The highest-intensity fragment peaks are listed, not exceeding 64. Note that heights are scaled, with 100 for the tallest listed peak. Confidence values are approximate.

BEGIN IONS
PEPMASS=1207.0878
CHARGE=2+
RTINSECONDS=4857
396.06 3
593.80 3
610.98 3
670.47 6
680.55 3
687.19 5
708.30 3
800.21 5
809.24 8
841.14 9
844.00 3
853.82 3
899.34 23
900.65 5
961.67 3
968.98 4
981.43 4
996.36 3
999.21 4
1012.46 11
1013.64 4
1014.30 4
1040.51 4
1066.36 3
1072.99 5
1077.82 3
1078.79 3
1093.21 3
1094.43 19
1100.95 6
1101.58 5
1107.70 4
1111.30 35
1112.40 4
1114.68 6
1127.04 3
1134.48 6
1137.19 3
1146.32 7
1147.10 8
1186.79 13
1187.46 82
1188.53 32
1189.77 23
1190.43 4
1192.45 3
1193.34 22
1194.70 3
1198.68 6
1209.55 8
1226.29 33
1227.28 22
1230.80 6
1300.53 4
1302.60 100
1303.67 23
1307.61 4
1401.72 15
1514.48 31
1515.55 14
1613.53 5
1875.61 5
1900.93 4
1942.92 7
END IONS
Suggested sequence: IVGGC[Propionamide]ANNVLVDPQTGEELEER - very likely
Formula: C100H165N29O38S | Theoretical neutral mass: 2412.1591 Da | Error: +0.8 ppm | Cleavages seen: 6 of 21 | Protein match: Glu/Leu/Phe/Val dehydrogenase (CPZ25_019405, A0A4P9CF56) | Residues: 252-273 | Precursor neutral mass: 2412.161 Da
Peak labels: y11 at 1302.60, y10 at 1187.46, b11 at 1111.30, b12 at 1226.29, y10 13C at 1188.53, y13 at 1514.48, y11 13C at 1303.67, b9 at 899.34, b12 13C at 1227.28, b11-NH3 at 1094.43, y12 at 1401.72, y13 13C at 1515.55, b10 at 1012.46, b12-NH3 at 1209.55, y20²⁺ at 1100.95, b8 at 800.21, y14 at 1613.53, b11 13C at 1112.40, b10 13C at 1013.64

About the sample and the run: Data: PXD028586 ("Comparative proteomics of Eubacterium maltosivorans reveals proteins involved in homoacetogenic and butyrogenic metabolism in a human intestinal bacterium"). Sampled organism(s): Eubacterium maltosivorans. Recorded for this sample: material: cells; time: late exponential phase. Protease: trypsin. Acquisition: CID on LTQ Orbitrap. Fragment tolerance: 0.5 m/z.